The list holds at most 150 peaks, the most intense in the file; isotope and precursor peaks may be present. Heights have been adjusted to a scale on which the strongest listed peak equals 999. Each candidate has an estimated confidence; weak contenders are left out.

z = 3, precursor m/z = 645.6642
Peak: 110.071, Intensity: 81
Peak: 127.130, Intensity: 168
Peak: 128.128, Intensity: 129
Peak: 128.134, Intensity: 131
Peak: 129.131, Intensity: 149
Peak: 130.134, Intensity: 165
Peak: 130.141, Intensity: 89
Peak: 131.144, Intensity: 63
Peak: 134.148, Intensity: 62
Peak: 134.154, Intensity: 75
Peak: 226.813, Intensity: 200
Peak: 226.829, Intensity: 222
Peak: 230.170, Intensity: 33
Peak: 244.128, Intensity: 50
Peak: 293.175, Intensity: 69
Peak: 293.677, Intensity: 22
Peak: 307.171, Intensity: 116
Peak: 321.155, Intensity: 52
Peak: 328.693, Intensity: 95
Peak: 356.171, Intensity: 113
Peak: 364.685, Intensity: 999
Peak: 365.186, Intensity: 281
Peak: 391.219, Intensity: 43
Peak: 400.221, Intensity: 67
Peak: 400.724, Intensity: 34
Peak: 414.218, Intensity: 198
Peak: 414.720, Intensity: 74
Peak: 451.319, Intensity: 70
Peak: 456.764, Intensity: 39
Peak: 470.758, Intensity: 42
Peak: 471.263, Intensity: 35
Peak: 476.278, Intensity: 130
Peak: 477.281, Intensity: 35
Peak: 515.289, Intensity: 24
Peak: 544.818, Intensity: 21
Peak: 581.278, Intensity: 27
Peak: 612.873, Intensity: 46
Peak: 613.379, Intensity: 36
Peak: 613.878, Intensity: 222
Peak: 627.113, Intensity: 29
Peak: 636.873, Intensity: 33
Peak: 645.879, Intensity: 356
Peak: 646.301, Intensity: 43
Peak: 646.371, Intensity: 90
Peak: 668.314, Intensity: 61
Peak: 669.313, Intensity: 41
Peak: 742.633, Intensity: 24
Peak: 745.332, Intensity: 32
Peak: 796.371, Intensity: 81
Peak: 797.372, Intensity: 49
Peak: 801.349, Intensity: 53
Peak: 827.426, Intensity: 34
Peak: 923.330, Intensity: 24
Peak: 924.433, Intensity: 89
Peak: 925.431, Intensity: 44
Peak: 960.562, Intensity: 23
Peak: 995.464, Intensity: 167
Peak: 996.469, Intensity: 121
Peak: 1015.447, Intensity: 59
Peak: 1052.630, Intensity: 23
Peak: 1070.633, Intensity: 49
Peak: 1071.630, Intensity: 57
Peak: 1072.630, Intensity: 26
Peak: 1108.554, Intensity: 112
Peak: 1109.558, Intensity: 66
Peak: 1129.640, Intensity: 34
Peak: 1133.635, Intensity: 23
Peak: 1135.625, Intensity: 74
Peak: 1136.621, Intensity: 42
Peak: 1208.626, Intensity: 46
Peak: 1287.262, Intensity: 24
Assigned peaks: y4 = 581.278, y5 = 668.314, y6 = 796.371, y7 = 924.433, y8 = 995.464, y9 = 1108.554, b2 = 476.278, b3^2+ = 307.171, b4^2+ = 364.685, b5 = 827.426, b5^2+ = 414.218, b6^2+ = 470.758, y2-17 = 321.155, b4-17^2+ = 356.171, imm(H) = 110.071, tag reporter = 127.130, tag reporter = 128.128, tag reporter = 128.134, tag reporter = 129.131, tag reporter = 130.134, tag reporter = 130.141, tag reporter = 131.144, tag reporter = 134.148, tag reporter = 134.154, b4^2+ M+1 = 365.186, b5^2+ M+1 = 414.720, b6^2+ M+1 = 471.263, b2 M+1 = 477.281, y5 M+1 = 669.313, y6 M+1 = 797.372, y7 M+1 = 925.431, y8 M+1 = 996.469, y9 M+1 = 1109.558
Rank 1: (+304.21)-GNHDVLAQQSGWYR (prob. 99%)
Formula: C79[13C]7H128N24[15N]2O25; Share of listed intensity explained: 62%; Bonds covered: 9 of 13; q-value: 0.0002; Residues whose order the peaks leave open: G1-N2, G11-R14

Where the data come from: Enzymatic digestion was performed using trypsin. Source instrument: Orbitrap Fusion Lumos.